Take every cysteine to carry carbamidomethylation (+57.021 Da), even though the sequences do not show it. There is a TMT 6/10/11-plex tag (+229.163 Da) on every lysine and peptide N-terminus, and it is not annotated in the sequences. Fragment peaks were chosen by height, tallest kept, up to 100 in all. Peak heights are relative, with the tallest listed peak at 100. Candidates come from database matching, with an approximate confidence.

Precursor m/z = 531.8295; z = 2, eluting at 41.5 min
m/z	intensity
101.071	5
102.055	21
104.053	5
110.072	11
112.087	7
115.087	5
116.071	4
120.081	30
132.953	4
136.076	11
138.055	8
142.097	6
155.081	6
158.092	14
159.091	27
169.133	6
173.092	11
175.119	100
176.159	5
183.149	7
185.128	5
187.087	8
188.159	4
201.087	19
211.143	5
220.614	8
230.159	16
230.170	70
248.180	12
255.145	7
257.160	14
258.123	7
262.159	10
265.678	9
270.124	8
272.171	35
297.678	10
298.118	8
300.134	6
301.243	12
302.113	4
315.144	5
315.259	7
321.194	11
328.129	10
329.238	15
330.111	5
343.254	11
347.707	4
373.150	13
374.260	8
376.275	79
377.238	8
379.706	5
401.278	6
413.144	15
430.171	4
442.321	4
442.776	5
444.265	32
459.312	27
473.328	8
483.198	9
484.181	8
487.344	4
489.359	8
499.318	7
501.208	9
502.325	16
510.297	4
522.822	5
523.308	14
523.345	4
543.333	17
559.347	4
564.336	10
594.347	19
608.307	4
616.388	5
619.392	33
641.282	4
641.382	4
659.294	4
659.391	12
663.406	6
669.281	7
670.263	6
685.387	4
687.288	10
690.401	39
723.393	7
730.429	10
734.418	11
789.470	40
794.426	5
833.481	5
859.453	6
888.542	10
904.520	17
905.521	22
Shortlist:
1. VDVFVVR	98%
Modified residues: only the fixed ones
Chemical formula: C47[13C]4H84N11[15N]O12
Mass error: +0.8 ppm
Matched intensity: 36%
Cleavages seen: 6 of 6
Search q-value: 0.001
Protein: Small ribosomal subunit protein bS1 (DQK91_03295, A0A6P1ZKT8)
Measured neutral mass: 1061.644 Da
Annotated peaks:
m/z 112.087: immonium R-NH3
m/z 120.081: immonium F
m/z 158.092: y1-NH3
m/z 175.119: y1
m/z 230.170: cleaved tag
m/z 257.160: y2-NH3
m/z 301.243: a1
m/z 329.238: b1
m/z 444.265: b2
m/z 522.822: precursor-H2O²⁺
m/z 543.333: b3
m/z 619.392: y5
m/z 690.401: b4
m/z 734.418: y6
m/z 789.470: b5
m/z 888.542: b6

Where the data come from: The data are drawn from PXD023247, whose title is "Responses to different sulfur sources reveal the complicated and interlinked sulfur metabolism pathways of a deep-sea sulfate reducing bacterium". Species of origin: Oceanidesulfovibrio marinus. The sample: run type: fraction series; strain: CS1; material: cells. Digest: trypsin. Data were collected with HCD fragmentation on Q Exactive Plus.